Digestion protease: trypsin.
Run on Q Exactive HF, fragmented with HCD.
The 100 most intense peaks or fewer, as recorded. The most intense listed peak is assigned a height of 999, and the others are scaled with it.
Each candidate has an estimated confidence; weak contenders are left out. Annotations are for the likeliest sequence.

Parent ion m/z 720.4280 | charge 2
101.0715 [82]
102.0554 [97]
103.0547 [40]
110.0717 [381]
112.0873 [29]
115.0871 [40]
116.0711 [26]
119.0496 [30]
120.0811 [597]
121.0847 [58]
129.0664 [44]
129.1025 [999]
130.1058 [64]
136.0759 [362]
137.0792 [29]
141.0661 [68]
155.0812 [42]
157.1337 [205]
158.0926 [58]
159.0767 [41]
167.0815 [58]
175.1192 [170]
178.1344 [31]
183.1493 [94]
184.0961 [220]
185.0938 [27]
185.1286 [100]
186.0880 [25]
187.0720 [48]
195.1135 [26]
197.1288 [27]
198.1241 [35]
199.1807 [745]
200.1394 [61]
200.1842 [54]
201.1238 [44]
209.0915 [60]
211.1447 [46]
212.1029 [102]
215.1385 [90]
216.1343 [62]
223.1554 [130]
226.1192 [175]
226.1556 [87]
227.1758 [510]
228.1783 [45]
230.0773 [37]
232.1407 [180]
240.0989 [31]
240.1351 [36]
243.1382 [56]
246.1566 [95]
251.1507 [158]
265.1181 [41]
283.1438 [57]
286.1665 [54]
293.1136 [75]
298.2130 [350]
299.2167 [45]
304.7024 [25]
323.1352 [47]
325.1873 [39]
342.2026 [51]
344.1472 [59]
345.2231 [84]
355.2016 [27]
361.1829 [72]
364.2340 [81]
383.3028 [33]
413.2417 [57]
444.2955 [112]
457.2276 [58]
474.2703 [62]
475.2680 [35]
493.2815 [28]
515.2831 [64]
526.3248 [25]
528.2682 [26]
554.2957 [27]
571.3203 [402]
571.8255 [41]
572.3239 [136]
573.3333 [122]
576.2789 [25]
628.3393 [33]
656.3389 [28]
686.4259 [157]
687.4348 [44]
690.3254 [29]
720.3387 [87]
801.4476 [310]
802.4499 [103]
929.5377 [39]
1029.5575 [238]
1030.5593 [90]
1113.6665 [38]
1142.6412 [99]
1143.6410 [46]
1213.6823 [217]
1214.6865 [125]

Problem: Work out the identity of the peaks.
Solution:
mz,ion
199.1807,a2
227.1758,b2
298.2130,b3
801.4476,y7
1029.5575,y8
1213.6823,y10
175.1192,y1
686.4259,y6
1214.6865,y10 iso1
444.2955,y4
802.4499,y7 iso1
1142.6412,y9
102.0554,imm(E)
246.1566,y2
1030.5593,y8 iso1
345.2231,y3
515.2831,y8(2+)
158.0926,y1-NH3
457.2276,int(IK[Succinyl]D)
413.2417,int(AIK[Succinyl])
200.1842,a2 iso1
342.2026,int(LEV)
1143.6410,y9 iso1
228.1783,b2 iso1
299.2167,b3 iso1
687.4348,y6 iso1
112.0873,imm(R-NH3)
528.2682,int(AIK[Succinyl]D)
526.3248,int(IAIK[Succinyl])

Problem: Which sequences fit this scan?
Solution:
1. IIAIK[Succinyl]DLEVVAR (confident, 99%)

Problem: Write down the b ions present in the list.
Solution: b2 and b3.

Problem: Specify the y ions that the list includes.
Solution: y1, y2, y3, y4, y6, y7, y8, y9 and y10.

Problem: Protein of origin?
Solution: Excitatory amino acid transporter 2 (Slc1a2, P43006), residues 299 to 310 (other genes whose proteins hold it: 1).